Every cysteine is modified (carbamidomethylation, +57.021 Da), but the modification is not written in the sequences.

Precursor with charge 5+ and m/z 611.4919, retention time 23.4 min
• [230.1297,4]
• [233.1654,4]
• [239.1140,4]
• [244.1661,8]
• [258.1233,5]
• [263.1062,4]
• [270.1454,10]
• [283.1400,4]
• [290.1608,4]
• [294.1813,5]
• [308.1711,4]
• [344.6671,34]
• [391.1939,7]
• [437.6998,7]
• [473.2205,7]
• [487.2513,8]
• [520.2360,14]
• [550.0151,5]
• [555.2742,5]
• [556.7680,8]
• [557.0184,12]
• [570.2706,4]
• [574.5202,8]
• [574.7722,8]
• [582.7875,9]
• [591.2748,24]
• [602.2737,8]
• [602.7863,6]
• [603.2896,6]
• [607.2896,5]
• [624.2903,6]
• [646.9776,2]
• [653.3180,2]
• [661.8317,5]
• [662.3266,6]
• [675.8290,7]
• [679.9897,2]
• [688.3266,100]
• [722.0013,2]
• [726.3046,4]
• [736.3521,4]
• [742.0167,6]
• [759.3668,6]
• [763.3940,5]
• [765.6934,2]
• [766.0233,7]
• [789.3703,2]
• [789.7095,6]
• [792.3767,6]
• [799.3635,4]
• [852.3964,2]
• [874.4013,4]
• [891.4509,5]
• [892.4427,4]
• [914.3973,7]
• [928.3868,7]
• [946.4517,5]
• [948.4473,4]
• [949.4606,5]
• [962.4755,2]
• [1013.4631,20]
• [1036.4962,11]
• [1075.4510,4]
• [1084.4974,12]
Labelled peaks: a2 (230.1297), int(TH) (239.1140), b2 (258.1233), int(PNA) (283.1400), int(AVH) (308.1711), y6 2+ (344.6671), y3 (391.1939), y4 (520.2360), y5 (591.2748), b12 2+ (607.2896), b6 (624.2903), b13 2+ (675.8290), y6 (688.3266), b21 3+ (742.0167), y7 (759.3668), b22 3+ (765.6934), b23 3+ (789.3703), b23 3+ iso1 (789.7095), b8 (792.3767), y16 2+ (852.3964), b9 (891.4509), y19 2+ (1013.4631)
Match: WATHGAPAVHNAHPHFSHGPNAAPAETDR [90%]
Mods: none
Mass error: +1.4 ppm
Share of listed intensity explained: 53%
Backbone bonds with an ion: 13 of 28
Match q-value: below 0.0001
Source protein: Glutamine--fructose-6-phosphate aminotransferase [isomerizing] (glmS, Q1DF02)
Location: 81-109
Neutral mass: 3052.423 Da
Residues the ladder does not order: W1-A2, T3-A6, P7-A8, N11-A12, P14-N21, T27-R29

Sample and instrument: The sample is from Myxococcus xanthus DK 1622. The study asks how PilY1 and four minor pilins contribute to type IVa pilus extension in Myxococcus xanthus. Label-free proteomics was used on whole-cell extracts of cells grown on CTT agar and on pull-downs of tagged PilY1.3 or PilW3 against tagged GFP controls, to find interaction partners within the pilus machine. Protease used: trypsin. Acquisition was done on Q Exactive.